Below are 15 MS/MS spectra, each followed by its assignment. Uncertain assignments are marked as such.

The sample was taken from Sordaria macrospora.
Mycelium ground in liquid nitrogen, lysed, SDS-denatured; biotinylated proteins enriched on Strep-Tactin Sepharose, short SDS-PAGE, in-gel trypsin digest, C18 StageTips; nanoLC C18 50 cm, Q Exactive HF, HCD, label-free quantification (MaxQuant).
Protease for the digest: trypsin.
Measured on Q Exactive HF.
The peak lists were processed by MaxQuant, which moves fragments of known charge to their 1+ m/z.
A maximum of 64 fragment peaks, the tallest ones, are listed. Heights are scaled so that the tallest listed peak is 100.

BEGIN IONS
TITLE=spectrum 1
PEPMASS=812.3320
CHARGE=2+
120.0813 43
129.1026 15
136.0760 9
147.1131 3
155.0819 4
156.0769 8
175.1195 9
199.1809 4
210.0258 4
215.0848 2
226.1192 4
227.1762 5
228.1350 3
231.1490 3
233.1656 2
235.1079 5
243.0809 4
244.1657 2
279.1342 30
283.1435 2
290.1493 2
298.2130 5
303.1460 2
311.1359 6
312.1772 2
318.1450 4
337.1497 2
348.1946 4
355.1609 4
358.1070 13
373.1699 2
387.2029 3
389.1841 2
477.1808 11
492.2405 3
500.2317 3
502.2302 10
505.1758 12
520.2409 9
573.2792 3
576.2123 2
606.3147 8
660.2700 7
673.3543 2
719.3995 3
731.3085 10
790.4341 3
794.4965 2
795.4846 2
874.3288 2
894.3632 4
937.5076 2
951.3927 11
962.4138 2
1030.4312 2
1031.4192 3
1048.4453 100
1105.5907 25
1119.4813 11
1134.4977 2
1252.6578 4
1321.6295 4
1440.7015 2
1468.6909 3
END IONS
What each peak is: 1048.4453 y9; 120.0813 Imm-F; 358.1070 b3; 505.1758 b4; 951.3927 y8; 1119.4813 y10; 477.1808 a4; 731.3085 y6; 175.1195 y1; 136.0760 Imm-Y; 660.2700 y5; 235.1079 int(YA); 894.3632 y7; 155.0819 int(PG); 226.1192 int(APG); 318.1450 int(PGY); 243.0809 b2; 1031.4192 y9-NH3; 576.2123 b5; 389.1841 int(APGY); 215.0848 a2; 312.1772 y2
Proposed peptide: C[+39.9949]VDFAPGYAC[+57.0215]GMHR (favoured)
Observed mass: 1622.649 Da

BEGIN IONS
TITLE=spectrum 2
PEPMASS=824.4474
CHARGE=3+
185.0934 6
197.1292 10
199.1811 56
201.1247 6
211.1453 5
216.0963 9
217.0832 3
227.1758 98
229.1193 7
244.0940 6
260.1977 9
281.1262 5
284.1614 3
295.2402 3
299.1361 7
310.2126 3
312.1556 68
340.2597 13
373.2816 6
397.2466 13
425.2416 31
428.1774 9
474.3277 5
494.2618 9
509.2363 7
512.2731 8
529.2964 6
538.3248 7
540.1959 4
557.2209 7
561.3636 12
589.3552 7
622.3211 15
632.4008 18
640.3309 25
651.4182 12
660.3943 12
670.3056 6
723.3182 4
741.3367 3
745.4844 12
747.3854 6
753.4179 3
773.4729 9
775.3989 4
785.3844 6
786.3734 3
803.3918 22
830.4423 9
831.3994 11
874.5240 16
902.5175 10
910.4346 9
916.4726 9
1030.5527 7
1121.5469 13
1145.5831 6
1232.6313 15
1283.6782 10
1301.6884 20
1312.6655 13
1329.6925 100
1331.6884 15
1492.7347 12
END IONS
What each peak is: 1329.6925 y12; 227.1758 b2; 312.1556 int(PVD); 199.1811 a2; 425.2416 int(IPVD); 640.3309 int(PVDLSQ); 632.4008 y6; 874.5240 y8; 1232.6313 y11; 1312.6655 y12-NH3; 340.2597 b3; 651.4182 b6; 1492.7347 y13; 745.4844 y7; 561.3636 y5; 197.1292 int(PV); 260.1977 y2; 216.0963 int(SQ); 512.2731 int(PVDLS); 229.1193 int(DL); 244.0940 int(NE); 201.1247 int(LS); 373.2816 y3; 211.1453 int(IP); 474.3277 y4; 310.2126 int(IPV)
Proposed peptide: ILIPVDLSQYPS[+27.9949]NEELASTLLK (favoured) / ILIPVDLSQYPSNEELAS[+27.9949]TLLK (outside chance)
Taxon: Sordaria macrospora
Observed mass: 2470.320 Da

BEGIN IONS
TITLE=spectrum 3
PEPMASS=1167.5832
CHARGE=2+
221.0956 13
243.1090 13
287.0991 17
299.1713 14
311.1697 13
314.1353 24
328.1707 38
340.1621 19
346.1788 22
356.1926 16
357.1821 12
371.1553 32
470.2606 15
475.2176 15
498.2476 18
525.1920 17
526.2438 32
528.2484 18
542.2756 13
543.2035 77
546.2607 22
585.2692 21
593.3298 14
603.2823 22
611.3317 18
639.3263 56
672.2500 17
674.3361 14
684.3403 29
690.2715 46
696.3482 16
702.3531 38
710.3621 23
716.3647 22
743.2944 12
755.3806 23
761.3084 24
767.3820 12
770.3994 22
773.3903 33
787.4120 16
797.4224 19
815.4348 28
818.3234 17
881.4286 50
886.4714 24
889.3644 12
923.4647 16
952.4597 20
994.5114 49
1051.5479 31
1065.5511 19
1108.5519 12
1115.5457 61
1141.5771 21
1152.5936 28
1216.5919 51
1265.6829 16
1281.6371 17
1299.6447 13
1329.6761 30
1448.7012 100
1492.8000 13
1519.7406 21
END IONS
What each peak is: 1448.7012 y15; 328.1707 b3-H2O; 815.4348 b8; 886.4714 b9; 346.1788 b3; 716.3647 b7; 1519.7406 y16; 797.4224 b8-H2O; 923.4647 y9; 221.0956 y2
Proposed peptide: ITMIEAGVAPGGGAWLGGQLFSAM (probable)
Chemical formula: C105H164N26O30S2
Calculated mass: 2333.1548 Da
Taxon: Sordaria macrospora
Observed mass: 2333.152 Da

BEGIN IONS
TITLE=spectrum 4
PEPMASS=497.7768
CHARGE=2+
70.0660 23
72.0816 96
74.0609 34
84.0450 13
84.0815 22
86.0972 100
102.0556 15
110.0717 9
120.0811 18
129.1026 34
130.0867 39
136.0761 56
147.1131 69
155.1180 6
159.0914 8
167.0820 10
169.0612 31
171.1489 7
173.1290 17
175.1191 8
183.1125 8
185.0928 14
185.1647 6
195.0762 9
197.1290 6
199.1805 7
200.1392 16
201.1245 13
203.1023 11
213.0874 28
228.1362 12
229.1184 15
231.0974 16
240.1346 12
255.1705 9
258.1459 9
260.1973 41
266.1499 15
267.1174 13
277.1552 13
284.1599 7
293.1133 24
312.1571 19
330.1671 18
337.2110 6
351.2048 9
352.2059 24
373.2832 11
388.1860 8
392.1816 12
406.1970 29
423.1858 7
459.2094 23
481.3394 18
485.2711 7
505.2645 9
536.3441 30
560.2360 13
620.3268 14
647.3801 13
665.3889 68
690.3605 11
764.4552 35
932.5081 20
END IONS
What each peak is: 86.0972 Imm-L/I; 72.0816 Imm-V; 147.1131 y1; 665.3889 y5; 136.0761 Imm-Y; 260.1973 y2; 130.0867 y1-NH3; 764.4552 y6; 129.1026 y1-H2O; 74.0609 Imm-T; 536.3441 y4; 406.1970 int(EYL); 213.0874 b2-H2O; 293.1133 int(EY); 459.2094 b4; 84.0815 Imm-K-NH3; 312.1571 b3-H2O; 330.1671 b3; 173.1290 int(TV-CO); 231.0974 b2; 229.1184 int(VE); 102.0556 a1; 201.1245 int(TV); 277.1552 int(YL); 84.0450 Imm-E-H2O; 647.3801 y5-H2O; 392.1816 int(VEY); 203.1023 a2; 373.2832 y3; 505.2645 int(VEYL); 388.1860 int(EYL-H2O); 183.1125 int(TV-H2O)
Proposed peptide: [+27.9949]-TTVEYLIK (favoured) / TT[+27.9949]VEYLIK (outside chance) / T[+27.9949]TVEYLIK (outside chance)
Taxon: Sordaria macrospora
Observed mass: 993.539 Da

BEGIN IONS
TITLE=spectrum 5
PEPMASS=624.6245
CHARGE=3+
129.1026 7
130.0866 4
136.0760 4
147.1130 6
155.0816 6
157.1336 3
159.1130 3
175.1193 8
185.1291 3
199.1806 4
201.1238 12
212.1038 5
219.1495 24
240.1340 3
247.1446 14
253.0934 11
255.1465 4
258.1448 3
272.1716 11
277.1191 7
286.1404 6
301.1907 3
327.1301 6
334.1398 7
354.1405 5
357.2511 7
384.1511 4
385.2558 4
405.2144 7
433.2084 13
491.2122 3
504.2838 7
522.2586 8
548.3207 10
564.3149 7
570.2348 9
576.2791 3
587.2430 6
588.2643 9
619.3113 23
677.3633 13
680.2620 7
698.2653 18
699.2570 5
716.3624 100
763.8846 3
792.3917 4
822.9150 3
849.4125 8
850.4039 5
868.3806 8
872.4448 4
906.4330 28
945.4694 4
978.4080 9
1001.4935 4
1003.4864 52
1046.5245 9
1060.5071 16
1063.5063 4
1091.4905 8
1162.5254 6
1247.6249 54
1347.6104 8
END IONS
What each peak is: 1003.4864 y9; 906.4330 y8; 1060.5071 y10; 677.3633 y5; 272.1716 y2; 253.0934 b2; 548.3207 y4; 868.3806 b8; 849.4125 y7; 175.1193 y1; 680.2620 b6-H2O; 327.1301 int(PGGD); 212.1038 int(GPG); 354.1405 b3; 255.1465 y2-NH3; 136.0760 Imm-Y; 385.2558 y3; 792.3917 y6
Proposed peptide: DHTTDQLGPGGDEYLPR isolated at M+1 (secure)
Chemical formula: C79H119N23O30
Calculated mass: 1869.8493 Da
Taxon: Sordaria macrospora
Observed mass: 1870.852 Da (M+1 peak)

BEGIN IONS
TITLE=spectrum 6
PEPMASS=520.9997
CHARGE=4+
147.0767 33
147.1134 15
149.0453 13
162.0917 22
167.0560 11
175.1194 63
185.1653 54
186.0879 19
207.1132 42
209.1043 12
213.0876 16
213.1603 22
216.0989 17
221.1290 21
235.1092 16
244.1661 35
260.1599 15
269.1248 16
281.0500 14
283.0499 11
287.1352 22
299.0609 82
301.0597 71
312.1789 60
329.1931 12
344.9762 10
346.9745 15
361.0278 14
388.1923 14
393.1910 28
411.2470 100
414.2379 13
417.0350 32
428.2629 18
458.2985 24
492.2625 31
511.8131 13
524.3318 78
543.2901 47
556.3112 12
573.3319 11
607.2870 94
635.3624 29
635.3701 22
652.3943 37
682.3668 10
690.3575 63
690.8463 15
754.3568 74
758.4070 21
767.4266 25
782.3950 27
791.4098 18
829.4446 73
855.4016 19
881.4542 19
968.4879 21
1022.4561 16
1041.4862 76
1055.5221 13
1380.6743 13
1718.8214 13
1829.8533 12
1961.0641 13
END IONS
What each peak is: 411.2470 y3; 524.3318 y4; 175.1194 y1; 312.1789 y2; 207.1132 a2; 652.3943 y5; 635.3624 y5-NH3; 767.4266 y6; 968.4879 y8; 881.4542 y7; 235.1092 b2; 690.8463 y12 2+; 1055.5221 y9; 1380.6743 y12; 1718.8214 y15; 1829.8533 y16-NH3
Proposed peptide: FSQSNHPDLSSNDQLVHR (secure)
Chemical formula: C87H133N29O31
Calculated mass: 2079.9722 Da
Taxon: Sordaria macrospora
Observed mass: 2079.970 Da

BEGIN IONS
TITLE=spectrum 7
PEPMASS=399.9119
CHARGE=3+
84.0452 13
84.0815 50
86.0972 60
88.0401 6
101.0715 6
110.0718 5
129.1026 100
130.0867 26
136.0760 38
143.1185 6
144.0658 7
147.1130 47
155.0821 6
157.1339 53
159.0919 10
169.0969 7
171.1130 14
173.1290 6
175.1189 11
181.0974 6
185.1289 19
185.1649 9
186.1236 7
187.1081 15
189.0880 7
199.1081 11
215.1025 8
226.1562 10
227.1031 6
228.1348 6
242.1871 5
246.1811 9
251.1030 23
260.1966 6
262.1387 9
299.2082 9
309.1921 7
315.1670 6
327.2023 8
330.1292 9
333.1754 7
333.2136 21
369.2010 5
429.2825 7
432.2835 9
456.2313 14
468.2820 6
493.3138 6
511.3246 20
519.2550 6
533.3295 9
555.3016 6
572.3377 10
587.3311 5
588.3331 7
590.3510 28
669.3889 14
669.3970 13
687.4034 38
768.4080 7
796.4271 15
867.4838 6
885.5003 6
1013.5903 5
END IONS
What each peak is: 129.1026 y1-H2O; 86.0972 Imm-L/I; 157.1339 a2; 84.0815 Imm-K-NH3; 147.1130 y1; 687.4034 y7; 590.3510 y6; 130.0867 y1-NH3; 333.2136 y3; 511.3246 b5; 185.1289 b2; 187.1081 int(VS); 171.1130 int(PT-CO); 669.3970 y7-H2O; 199.1081 int(PT); 572.3377 y6-H2O; 226.1562 int(KP); 246.1811 y2; 432.2835 y4; 533.3295 y5; 327.2023 int(KPT); 309.1921 int(KPT-H2O); 169.0969 int(VS-H2O); 155.0821 int(PG); 493.3138 b5-H2O; 885.5003 y9; 181.0974 int(PT-H2O); 242.1871 int(LK); 1013.5903 y10
Proposed peptide: ALKPTPGTVSVK (secure)
Chemical formula: C54H96N14O16
Calculated mass: 1196.7129 Da
Taxon: Sordaria macrospora
Observed mass: 1196.714 Da

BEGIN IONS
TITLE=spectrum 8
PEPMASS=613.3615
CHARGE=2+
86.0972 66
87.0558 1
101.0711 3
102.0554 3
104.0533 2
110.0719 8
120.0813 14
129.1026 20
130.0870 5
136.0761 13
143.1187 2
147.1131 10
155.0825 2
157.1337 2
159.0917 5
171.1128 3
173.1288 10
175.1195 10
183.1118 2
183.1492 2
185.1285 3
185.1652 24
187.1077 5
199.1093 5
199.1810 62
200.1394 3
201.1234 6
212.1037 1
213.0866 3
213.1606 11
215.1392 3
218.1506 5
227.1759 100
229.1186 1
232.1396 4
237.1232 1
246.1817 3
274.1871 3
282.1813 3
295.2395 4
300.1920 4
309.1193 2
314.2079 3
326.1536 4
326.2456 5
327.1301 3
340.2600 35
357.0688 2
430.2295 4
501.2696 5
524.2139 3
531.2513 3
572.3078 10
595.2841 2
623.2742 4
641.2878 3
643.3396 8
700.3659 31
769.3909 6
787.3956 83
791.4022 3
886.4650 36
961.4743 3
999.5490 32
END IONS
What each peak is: 227.1759 b2; 787.3956 y9; 86.0972 Imm-L/I; 199.1810 a2; 886.4650 y10; 340.2600 b3; 999.5490 y11; 700.3659 y8; 185.1652 int(LV-CO); 129.1026 y1-H2O; 213.1606 int(LV); 572.3078 y6; 147.1131 y1; 173.1288 int(TV-CO); 643.3396 y7; 201.1234 int(TV); 769.3909 y9-H2O; 130.0870 y1-NH3; 501.2696 y5; 187.1077 int(VS); 326.2456 int(LLV); 300.1920 int(LVS); 282.1813 int(LVS-H2O); 327.1301 int(AD[-18.0106]GT); 246.1817 y2; 183.1118 int(TV-H2O)
Proposed peptide: ILLVSGAAD[-18.0106]GTVK (favoured) / ILLVSGAADGT[-18.0106]VK (outside chance)
Taxon: Sordaria macrospora
Observed mass: 1224.708 Da

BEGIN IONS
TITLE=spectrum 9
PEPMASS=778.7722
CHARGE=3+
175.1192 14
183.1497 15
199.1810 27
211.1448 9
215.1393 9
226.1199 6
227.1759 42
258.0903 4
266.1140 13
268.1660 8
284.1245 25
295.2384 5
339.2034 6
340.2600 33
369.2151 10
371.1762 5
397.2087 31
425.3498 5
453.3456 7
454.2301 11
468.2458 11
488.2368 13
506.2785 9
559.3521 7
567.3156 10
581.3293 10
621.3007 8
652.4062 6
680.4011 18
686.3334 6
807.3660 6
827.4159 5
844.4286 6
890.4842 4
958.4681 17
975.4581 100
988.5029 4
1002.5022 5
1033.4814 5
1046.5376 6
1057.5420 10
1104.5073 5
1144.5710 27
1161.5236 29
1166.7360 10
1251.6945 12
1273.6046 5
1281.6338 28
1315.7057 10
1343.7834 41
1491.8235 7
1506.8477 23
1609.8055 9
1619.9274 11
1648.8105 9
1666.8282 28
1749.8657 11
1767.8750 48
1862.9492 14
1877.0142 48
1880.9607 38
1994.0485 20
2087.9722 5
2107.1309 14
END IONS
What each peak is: 1767.8750 y17; 227.1759 b2; 1880.9607 y18; 340.2600 b3; 1666.8282 y16; 1281.6338 y11; 199.1810 a2; 1144.5710 y10; 1994.0485 y19; 958.4681 y8; 2107.1309 y20; 175.1192 y1; 1862.9492 y18-H2O; 1749.8657 y17-H2O; 1057.5420 y9; 1609.8055 y15; 1648.8105 y16-H2O; 215.1393 int(LT); 453.3456 b4; 844.4286 y7; 425.3498 a4
Proposed peptide: LLLLLTGGTGLHSVNNQIQADR isolated at M+1 (secure)
Chemical formula: C101H173N31O32
Calculated mass: 2332.2863 Da
Taxon: Sordaria macrospora
Observed mass: 2333.295 Da (M+1 peak)

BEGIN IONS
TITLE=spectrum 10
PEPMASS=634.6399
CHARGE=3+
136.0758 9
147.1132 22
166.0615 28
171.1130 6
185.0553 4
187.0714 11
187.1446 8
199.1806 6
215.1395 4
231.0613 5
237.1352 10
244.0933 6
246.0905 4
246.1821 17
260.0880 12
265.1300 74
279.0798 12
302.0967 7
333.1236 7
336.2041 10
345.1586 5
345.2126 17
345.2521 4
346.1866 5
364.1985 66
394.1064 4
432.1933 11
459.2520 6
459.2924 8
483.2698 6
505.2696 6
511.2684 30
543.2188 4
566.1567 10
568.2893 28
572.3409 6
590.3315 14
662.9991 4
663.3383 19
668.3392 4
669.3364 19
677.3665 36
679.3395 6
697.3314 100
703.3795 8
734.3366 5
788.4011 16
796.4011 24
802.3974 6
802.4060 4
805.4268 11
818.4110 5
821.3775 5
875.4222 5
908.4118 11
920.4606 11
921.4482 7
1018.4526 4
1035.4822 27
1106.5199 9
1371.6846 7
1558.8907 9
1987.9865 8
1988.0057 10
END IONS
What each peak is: 697.3314 b6; 265.1300 b2; 364.1985 b3; 677.3665 y6; 511.2684 b4; 568.2893 b5; 166.0615 b1; 1035.4822 y9; 796.4011 b7; 147.1132 y1; 669.3364 a6; 246.1821 y2; 788.4011 y7-NH3; 590.3315 y5; 187.0714 int(GE); 805.4268 y7; 920.4606 y8; 432.1933 int(SMNV); 237.1352 a2; 336.2041 a3; 1106.5199 y10; 459.2924 y4; 333.1236 int(SMN); 302.0967 int(ADD); 244.0933 int(DQ); 483.2698 a4; 171.1130 int(VA); 231.0613 int(DD); 346.1866 b3-H2O; 345.1586 int(MNV); 1018.4526 y9-NH3; 246.0905 int(MN); 345.2521 y3
Proposed peptide: [+27.9949]-HVVFGEVADDQSMNVVK (probable)
Chemical formula: C82H128N22O28S
Calculated mass: 1900.8989 Da
Taxon: Sordaria macrospora
Observed mass: 1900.898 Da

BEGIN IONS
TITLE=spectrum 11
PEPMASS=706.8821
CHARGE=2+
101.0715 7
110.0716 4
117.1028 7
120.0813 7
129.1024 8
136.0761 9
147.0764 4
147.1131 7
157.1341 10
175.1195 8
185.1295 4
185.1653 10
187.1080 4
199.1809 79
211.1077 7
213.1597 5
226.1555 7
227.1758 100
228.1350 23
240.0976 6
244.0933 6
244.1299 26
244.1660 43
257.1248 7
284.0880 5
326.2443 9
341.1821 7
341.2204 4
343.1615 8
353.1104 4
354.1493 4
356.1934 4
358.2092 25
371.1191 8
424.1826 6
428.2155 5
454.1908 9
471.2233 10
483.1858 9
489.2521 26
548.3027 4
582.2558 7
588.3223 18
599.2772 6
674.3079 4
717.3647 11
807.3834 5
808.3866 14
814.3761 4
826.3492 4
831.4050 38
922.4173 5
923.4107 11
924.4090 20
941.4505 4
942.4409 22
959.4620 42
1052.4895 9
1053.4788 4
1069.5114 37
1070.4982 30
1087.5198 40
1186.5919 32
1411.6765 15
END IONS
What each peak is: 227.1758 b2; 199.1809 a2; 244.1660 y2; 959.4620 y8; 1087.5198 y9; 831.4050 y7; 1069.5114 y9-H2O; 1186.5919 y10; 1070.4982 y9-NH3; 489.2521 y4; 358.2092 y3; 228.1350 int(VQ); 942.4409 y8-NH3; 588.3223 y5; 717.3647 y6; 185.1653 int(LV-CO); 471.2233 int(QNEV); 326.2443 b3; 343.1615 int(NEV); 129.1024 y1-H2O; 341.1821 y3-NH3; 226.1555 y2-H2O; 147.1131 y1; 257.1248 int(QQ); 101.0715 Imm-Q; 244.0933 int(NE); 213.1597 int(LV); 941.4505 y8-H2O; 356.1934 int(VQQ); 814.3761 y7-NH3; 341.2204 int(LVQ)
Proposed peptide: ILVQQNEVMNPK (secure)
Chemical formula: C61H105N17O19S
Calculated mass: 1411.7493 Da
Taxon: Sordaria macrospora
Observed mass: 1411.750 Da

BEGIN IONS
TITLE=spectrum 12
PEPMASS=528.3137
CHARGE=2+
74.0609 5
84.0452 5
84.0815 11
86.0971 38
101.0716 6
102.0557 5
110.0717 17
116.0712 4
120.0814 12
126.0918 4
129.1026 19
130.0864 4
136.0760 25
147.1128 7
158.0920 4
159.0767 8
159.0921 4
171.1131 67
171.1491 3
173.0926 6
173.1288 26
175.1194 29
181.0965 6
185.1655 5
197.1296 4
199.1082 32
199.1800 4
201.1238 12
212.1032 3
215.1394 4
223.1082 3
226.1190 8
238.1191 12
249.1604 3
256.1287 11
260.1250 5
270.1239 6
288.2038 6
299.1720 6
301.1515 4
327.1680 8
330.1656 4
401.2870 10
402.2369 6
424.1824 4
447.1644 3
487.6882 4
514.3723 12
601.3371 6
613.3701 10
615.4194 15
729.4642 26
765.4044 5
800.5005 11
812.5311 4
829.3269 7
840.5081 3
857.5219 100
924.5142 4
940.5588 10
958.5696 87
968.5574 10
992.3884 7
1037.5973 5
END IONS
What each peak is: 857.5219 y8; 958.5696 y9; 171.1131 a2; 86.0971 Imm-L/I; 199.1082 b2; 175.1194 y1; 729.4642 y6; 615.4194 y5; 514.3723 y4; 238.1191 b3-H2O; 256.1287 b3; 800.5005 y7; 401.2870 y3; 940.5588 y9-H2O; 327.1680 b4; 159.0767 int(TG); 181.0965 b2-H2O; 288.2038 y2; 299.1720 a4; 74.0609 Imm-T; 197.1296 int(TL-H2O); 424.1824 b5-NH3; 215.1394 int(TL); 158.0920 y1-NH3
Proposed peptide: PTGANTLLLR (secure)
Chemical formula: C46H82N14O14
Calculated mass: 1054.6135 Da
Taxon: Sordaria macrospora
Observed mass: 1054.613 Da

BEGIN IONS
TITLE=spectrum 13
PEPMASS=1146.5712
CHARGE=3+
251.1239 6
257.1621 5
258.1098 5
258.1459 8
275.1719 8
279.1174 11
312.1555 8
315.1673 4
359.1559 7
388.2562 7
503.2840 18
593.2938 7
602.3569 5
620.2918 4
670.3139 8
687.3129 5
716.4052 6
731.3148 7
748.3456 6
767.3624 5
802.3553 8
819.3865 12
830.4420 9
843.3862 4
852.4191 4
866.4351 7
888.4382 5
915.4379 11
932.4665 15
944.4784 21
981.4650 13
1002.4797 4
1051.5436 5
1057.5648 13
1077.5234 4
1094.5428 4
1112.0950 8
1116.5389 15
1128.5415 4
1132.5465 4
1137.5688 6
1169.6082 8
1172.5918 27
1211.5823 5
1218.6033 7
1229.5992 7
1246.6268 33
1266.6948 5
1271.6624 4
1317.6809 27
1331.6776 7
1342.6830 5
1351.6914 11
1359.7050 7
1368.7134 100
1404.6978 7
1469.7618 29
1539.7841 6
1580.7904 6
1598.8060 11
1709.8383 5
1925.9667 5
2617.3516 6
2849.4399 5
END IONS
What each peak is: 1368.7134 y12; 1246.6268 b11; 1469.7618 y13; 1172.5918 y10; 944.4784 y8; 503.2840 y4; 932.4665 b8; 1057.5648 y9; 819.3865 b7; 915.4379 b8-NH3; 279.1174 b2; 1351.6914 y12-NH3; 1598.8060 y14; 830.4420 y7; 802.3553 b7-NH3; 275.1719 y2; 258.1459 y2-NH3; 312.1555 int(PVD); 731.3148 b6-NH3; 1229.5992 b11-NH3; 1359.7050 b12; 359.1559 int(TQE); 388.2562 y3; 1580.7904 y14-H2O; 251.1239 a2; 748.3456 b6; 1342.6830 b12-NH3; 1709.8383 y15-NH3; 602.3569 y5; 258.1098 int(QE); 257.1621 y2-H2O; 620.2918 b5; 1271.6624 y11; 315.1673 int(ISN); 1002.4797 b9-NH3
Proposed peptide: FMVQNQAISNLLYSTQETPVDLNNNVDIQK isolated at M+1 (probable)
Chemical formula: C149H238N40O51S
Calculated mass: 3435.6980 Da
Taxon: Sordaria macrospora
Observed mass: 3436.692 Da (M+1 peak)

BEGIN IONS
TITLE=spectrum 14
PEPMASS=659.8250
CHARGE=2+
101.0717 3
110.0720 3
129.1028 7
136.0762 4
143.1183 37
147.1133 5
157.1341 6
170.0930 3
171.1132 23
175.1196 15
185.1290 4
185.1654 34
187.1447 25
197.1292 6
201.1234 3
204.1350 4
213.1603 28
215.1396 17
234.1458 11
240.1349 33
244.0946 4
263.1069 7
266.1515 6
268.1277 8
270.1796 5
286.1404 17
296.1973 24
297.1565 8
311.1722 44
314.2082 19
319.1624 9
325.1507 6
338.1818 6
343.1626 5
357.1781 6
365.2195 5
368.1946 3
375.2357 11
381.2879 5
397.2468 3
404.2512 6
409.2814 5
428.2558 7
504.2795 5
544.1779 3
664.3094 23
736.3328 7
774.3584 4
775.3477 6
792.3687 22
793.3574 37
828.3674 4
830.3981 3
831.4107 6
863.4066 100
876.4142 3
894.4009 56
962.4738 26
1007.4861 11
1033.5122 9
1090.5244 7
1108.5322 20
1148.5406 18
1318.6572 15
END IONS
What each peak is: 863.4066 y7; 143.1183 a2; 962.4738 y8; 664.3094 y5; 171.1132 b2; 792.3687 y6; 1148.5406 y10; 286.1404 b3; 175.1196 y1; 375.2357 y3; 1033.5122 y9; 268.1277 b3-H2O; 357.1781 b4; 775.3477 y6-NH3; 504.2795 y4; 774.3584 y6-H2O; 101.0717 Imm-Q
Proposed peptide: GLS[+27.9949]AVAQC[+57.0215]ESLR (probable)
Chemical formula: C53H91N17O20S
Calculated mass: 1317.6347 Da
Taxon: Sordaria macrospora
Observed mass: 1317.635 Da

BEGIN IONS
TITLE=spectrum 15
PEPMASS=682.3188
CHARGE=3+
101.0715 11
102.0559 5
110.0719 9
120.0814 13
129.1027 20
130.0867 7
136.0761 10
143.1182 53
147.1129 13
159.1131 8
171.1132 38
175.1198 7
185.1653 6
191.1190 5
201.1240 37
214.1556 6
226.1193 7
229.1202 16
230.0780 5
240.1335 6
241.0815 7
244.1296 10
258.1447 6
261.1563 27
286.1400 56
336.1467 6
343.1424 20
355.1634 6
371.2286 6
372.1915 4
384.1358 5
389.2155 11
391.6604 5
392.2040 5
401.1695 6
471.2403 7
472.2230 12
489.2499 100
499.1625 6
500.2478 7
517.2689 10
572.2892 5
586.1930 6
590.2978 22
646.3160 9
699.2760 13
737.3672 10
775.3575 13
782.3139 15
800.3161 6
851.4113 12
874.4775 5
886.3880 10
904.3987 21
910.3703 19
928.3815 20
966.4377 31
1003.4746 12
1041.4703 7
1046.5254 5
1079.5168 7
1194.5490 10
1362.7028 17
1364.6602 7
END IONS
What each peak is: 904.3987 y7; 129.1027 y1-H2O; 928.3815 b8; 910.3703 b8-H2O; 782.3139 b7-H2O; 147.1129 y1; 699.2760 b6; 775.3575 y6; 1003.4746 y8; 101.0715 Imm-Q; 389.2155 y3; 517.2689 y4; 886.3880 y7-H2O; 110.0719 Imm-H; 646.3160 y5; 241.0815 b4-H2O 2+; 500.2478 y4-NH3; 130.0867 y1-NH3; 1041.4703 b9; 258.1447 y2-NH3; 499.1625 b4; 586.1930 b5; 800.3161 b7; 102.0559 Imm-E; 391.6604 b7-H2O 2+; 384.1358 b3; 372.1915 y3-NH3
Proposed peptide: DMHDSLTQLVEEEQNQK isolated at M+1 (secure)
Chemical formula: C83H134N24O34S
Calculated mass: 2042.9215 Da
Taxon: Sordaria macrospora
Observed mass: 2043.935 Da (M+1 peak)